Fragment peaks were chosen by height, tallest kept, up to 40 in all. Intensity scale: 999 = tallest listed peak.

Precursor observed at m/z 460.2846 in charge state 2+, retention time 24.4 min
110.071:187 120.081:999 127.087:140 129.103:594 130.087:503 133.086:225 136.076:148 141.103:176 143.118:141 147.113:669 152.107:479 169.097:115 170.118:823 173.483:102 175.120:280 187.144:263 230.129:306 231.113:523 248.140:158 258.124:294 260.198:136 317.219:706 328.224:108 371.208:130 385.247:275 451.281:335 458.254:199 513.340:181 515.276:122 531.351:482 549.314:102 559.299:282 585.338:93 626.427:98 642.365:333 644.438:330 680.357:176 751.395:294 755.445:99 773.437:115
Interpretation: QFLK[hydroxyisobutyryl]GLK
Match confidence: 0.90
Could also be: none found
Molecular formula: C44H74N10O11 | Share of listed intensity explained: 55% | Bonds covered: 5 of 6 | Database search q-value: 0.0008 | Source protein: Vacuolar protein sorting-associated protein 45 (Vps45, P97390) | Location: 451-457 | Neutral mass: 918.555 Da
Marked peaks: 147.11 = y1, 260.20 = y2, 317.22 = y3, 531.35 = y4, 644.44 = y5, 129.10 = y1-18, 130.09 = y1-17, 513.34 = y4-18, 258.12 = b2-18, 371.21 = b3-18, 585.34 = b4-18, 642.37 = b5-18, 755.45 = b6-18, 248.14 = a2, 451.28 = precursor-18^2, 328.22 = internal-LK[hydroxyisobutyryl], 385.25 = internal-LK[hydroxyisobutyryl]G, 120.08 = immonium F

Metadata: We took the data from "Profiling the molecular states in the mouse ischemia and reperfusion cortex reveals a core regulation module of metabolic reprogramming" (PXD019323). Taxon: Mus musculus. The study examines how lactate accumulating during the ischemia stage of ischemic stroke affects brain injury through protein lysine lactylation. Label-free proteome and lactylproteome profiling compared mouse ischemic cortex from sham mice, mice after 6 h ischemia, and mice after 1.5 h ischemia plus 24 h reperfusion, with three replicates per group. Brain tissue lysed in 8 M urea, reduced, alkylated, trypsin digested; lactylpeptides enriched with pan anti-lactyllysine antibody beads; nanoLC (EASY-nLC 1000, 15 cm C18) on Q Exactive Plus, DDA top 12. Digestion protease: trypsin. Acquisition details: instrument Q Exactive Plus, fragmentation HCD.